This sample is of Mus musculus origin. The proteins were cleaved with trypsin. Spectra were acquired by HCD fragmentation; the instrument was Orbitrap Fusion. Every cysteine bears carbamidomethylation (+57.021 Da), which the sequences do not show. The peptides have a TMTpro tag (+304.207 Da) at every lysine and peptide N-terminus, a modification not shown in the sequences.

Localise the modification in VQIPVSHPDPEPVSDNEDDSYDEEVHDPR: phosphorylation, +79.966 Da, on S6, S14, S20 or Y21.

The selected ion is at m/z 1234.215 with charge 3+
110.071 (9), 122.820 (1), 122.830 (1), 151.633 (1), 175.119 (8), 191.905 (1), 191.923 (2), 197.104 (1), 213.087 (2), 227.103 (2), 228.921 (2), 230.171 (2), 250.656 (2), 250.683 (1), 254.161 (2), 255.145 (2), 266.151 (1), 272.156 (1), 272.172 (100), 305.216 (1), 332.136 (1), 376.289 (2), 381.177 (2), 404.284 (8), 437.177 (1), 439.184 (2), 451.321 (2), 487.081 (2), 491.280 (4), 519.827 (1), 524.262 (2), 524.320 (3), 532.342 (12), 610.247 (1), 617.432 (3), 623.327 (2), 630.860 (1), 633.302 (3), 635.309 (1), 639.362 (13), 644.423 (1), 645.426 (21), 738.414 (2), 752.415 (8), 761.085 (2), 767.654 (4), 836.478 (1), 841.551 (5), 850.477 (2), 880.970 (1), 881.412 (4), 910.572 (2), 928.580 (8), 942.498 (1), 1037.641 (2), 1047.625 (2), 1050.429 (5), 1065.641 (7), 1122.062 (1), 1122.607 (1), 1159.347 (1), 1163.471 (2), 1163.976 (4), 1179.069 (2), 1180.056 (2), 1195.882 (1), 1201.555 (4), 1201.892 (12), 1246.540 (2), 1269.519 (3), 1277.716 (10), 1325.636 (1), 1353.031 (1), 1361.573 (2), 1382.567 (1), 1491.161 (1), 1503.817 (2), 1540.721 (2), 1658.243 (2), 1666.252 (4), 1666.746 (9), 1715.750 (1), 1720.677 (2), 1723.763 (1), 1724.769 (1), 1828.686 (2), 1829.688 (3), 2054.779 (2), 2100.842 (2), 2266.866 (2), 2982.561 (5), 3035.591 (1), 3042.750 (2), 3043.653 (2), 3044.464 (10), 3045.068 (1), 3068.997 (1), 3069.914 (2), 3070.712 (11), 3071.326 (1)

ion(s): y10 at 1246.540 and y11 at 1361.573 | fits: S14 | does not fit: S20. y10 at 1246.540 and y11 at 1361.573 can be explained by S14 but not by Y21. S14 fits b9++ at 639.362, b6 at 928.580 and b9 at 1277.716; the alternative, S6, fails to. The modification lies on S14, hence VQIPVSHPDPEPVS[+79.9663]DNEDDSYDEEVHDPR.

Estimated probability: 99%
Matched peaks:
110.07 immonium H
175.12 y1
213.09 internal PD
227.10 internal PE
254.16 y2-H2O
255.15 y2-NH3
272.17 y2
305.22 intact tag
376.29 a1
404.28 b1
437.18 internal SHPD
439.18 internal PDPE
524.26 y4
524.32 b7-H2O++
532.34 b2
617.43 a3
623.33 y5
633.30 internal PVSHPD
635.31 internal PDPEPV
639.36 b9++
645.43 b3
752.42 b11++
841.55 b5
850.48 b13++
881.41 y7
910.57 b6-H2O
928.58 b6
942.50 b15-H3PO4++
1037.64 a7
1047.63 b7-H2O
1050.43 y18-H3PO4++
1065.64 b7
1163.47 y20-H3PO4++
1163.98 y20-H3PO4++ isotope
1179.07 b19-H3PO4++
1201.56 prec-H3PO4+++
1201.89 prec-H3PO4+++ isotope
1246.54 y10
1269.52 y22-H3PO4++
1277.72 b9
1361.57 y11
1503.82 b11
1666.25 b27-H3PO4++
1666.75 b27-H3PO4++ isotope
3071.33 y27-H3PO4